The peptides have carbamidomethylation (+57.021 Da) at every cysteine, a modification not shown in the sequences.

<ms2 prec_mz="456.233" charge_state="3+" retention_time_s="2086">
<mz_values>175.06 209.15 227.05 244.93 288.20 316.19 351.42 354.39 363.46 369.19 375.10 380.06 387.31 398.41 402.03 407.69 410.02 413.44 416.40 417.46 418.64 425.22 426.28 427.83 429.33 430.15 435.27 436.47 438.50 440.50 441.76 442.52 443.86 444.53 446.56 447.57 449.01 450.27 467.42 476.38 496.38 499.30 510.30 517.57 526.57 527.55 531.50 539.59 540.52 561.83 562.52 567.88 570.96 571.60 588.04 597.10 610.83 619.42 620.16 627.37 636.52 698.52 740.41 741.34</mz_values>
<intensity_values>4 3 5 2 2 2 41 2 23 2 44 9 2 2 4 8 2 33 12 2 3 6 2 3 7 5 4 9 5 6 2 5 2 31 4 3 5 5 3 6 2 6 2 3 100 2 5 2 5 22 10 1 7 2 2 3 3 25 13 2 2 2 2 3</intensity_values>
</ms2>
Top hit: (ac)-SDAHGVARDQLR (prob. 99%)
Elemental formula: C55H91N21O20
Bonds covered: 7 of 11
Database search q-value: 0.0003
Measured neutral mass: 1365.677 Da
Peak annotations:
y9(2+): 526.57
y10(3+): 375.10
y9(3+): 351.42
y11(3+): 413.44
y11(2+): 619.42
y10(2+): 561.83
y3: 416.40
y6(2+): 380.06
y7(2+): 429.33
y1: 175.06
y3 13C: 417.46

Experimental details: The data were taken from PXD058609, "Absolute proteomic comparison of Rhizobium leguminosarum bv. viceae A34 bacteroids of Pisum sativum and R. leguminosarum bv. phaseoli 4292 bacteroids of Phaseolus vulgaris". Experimental condition: material: root nodule bacteroids. Cleavage enzyme: trypsin. Which instrument and fragmentation? LTQ Orbitrap and CID. Fragments were measured at unit resolution, so match them within 0.5 m/z.